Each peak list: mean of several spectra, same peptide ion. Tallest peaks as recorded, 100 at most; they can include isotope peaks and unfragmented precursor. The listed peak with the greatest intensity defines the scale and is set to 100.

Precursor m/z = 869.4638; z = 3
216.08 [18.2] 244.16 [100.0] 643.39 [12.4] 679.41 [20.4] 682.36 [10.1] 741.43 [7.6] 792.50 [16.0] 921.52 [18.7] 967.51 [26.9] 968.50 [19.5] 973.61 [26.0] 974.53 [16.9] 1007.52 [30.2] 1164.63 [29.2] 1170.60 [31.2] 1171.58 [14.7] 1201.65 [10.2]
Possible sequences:
1. ATLKPEGQAALDQLYSQLSNL(+6.02)DPK	highly likely
Modifications: a heavy SILAC label on L21 | Bonds covered: 6 of 23 | Protein: Outer membrane protein A (ompA, P0A910) | Species: Escherichia coli
What each peak is:
- y_2, 244.16
- y_6, 679.41
- y_7, 792.50
- b_10, 967.51
- b_10 M+1, 968.50
- y_9, 1007.52
- y_10, 1170.60
- y_10 M+1, 1171.58

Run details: The biological material was derived from Escherichia coli. Fragmentation method: HCD. Low-resolution MS/MS; allow 0.5 m/z on fragment masses.